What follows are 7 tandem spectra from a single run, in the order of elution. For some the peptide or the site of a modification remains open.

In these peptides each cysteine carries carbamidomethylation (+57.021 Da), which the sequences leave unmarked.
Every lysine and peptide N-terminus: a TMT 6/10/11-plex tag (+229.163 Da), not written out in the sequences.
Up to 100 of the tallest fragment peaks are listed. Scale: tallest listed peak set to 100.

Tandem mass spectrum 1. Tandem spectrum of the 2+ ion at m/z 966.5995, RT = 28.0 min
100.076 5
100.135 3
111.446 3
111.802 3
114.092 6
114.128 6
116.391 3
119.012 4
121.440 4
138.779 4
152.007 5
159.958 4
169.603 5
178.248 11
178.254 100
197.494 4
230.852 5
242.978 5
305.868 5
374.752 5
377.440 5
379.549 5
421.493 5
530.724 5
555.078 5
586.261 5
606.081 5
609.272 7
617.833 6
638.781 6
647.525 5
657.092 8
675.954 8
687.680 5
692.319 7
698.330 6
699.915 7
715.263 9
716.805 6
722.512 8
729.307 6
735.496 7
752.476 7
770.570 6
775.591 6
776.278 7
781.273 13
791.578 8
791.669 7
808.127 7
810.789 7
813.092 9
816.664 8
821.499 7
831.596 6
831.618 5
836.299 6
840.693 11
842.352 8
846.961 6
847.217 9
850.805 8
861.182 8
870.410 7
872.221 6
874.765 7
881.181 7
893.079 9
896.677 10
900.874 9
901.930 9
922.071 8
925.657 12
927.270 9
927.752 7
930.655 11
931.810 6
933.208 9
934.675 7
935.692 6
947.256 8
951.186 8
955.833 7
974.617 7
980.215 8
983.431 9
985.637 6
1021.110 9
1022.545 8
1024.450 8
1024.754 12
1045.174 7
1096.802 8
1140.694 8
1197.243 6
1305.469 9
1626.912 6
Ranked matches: unknown

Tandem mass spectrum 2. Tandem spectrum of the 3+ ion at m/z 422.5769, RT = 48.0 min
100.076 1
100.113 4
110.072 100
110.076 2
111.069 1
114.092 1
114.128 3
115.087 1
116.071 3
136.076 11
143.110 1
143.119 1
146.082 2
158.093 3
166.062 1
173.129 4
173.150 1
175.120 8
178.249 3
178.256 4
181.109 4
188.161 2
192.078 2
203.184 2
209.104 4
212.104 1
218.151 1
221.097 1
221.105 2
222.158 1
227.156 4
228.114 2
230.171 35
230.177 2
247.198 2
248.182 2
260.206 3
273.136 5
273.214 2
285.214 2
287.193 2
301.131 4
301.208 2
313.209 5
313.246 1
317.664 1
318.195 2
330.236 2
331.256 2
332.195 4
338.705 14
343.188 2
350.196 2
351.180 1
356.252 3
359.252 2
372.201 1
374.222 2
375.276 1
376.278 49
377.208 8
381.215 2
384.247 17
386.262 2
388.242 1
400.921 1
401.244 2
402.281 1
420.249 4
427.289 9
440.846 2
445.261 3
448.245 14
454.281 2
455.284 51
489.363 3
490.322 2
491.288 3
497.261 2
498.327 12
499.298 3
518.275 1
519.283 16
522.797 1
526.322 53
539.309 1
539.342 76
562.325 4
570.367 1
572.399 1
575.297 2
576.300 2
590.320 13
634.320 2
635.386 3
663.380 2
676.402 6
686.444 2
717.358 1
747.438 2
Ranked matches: not identified

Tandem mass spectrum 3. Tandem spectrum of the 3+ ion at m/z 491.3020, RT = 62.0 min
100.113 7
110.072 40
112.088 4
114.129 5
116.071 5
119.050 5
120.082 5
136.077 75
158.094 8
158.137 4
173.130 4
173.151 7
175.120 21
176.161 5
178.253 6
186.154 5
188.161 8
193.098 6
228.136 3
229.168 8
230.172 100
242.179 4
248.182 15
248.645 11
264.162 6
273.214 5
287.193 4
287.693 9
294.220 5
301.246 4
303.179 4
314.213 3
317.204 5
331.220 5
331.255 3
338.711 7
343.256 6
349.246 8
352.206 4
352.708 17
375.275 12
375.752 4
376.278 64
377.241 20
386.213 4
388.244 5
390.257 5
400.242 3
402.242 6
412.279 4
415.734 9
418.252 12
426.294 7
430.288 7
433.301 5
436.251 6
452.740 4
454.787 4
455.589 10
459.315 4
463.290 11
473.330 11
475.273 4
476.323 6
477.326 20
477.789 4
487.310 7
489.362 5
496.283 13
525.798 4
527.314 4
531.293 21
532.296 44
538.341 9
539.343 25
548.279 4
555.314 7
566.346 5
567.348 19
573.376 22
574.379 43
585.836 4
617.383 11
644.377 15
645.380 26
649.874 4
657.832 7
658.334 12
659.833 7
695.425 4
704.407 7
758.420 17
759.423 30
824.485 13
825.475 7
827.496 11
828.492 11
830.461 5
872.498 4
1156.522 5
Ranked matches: no confident match
Some peaks fit a peptide that may have been co-isolated: STGGLNAAPTK (3+, m/z 492.30): 376.278 = y1, 418.252 = b2, 475.273 = b3, 477.326 = y2, 532.296 = b4, 574.379 = y3, 645.380 = b5, 759.423 = b6, 830.461 = b7

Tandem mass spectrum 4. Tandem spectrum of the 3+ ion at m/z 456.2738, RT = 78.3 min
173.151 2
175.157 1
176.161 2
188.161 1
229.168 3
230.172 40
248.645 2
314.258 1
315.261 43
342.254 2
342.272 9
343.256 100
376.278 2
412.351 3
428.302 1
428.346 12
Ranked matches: not identified

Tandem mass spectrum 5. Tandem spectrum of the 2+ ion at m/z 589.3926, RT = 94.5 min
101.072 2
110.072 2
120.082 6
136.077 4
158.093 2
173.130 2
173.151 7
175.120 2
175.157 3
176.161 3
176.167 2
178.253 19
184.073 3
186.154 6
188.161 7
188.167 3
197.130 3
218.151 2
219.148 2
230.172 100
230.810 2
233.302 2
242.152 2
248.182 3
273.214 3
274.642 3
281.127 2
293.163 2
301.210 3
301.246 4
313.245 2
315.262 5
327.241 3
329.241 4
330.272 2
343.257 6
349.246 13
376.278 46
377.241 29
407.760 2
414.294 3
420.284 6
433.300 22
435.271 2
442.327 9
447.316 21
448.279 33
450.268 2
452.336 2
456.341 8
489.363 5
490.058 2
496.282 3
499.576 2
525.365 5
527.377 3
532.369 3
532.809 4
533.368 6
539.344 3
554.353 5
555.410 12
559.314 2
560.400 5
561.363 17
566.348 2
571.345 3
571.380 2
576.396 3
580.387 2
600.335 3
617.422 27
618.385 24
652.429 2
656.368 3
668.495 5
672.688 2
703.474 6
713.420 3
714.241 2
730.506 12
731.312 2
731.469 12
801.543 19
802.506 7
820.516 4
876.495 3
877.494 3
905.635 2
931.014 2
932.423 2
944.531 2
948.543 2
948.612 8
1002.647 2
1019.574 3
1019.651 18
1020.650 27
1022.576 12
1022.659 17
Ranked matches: unknown

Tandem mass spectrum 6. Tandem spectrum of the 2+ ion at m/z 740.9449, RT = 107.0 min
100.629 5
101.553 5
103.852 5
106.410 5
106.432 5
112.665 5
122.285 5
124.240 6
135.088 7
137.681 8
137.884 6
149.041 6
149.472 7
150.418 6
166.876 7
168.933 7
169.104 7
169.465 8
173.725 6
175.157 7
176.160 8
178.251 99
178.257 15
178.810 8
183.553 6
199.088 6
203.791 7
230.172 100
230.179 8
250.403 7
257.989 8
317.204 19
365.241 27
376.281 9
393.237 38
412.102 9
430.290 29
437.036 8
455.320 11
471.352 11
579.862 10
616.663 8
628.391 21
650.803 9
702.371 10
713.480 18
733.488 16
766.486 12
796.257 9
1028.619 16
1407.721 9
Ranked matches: unassigned

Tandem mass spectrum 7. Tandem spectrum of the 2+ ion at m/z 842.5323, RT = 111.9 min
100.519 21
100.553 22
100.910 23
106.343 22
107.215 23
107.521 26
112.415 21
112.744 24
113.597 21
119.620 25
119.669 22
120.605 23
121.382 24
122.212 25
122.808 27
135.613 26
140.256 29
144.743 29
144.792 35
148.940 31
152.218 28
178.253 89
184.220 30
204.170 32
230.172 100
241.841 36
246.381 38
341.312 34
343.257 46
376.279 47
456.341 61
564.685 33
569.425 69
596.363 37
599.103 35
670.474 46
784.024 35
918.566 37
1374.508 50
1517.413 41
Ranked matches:
  IILTVYGVGYK (75%)
Assignments: 376.279 = y1, 596.363 = y3, 343.257 = b1, 456.341 = b2, 569.425 = b3, 670.474 = b4, 230.172 = cleaved tag

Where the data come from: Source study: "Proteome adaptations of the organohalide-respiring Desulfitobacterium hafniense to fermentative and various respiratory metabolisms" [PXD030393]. Material from Desulfitobacterium hafniense DCB-2 was analysed. Sample details: strain: DCB-2; material: cells; extract: OFF-Gel peptide fraction; fraction: 12. The proteins underwent trypsin digestion. Instrument: Orbitrap Fusion Lumos (fragmentation by HCD).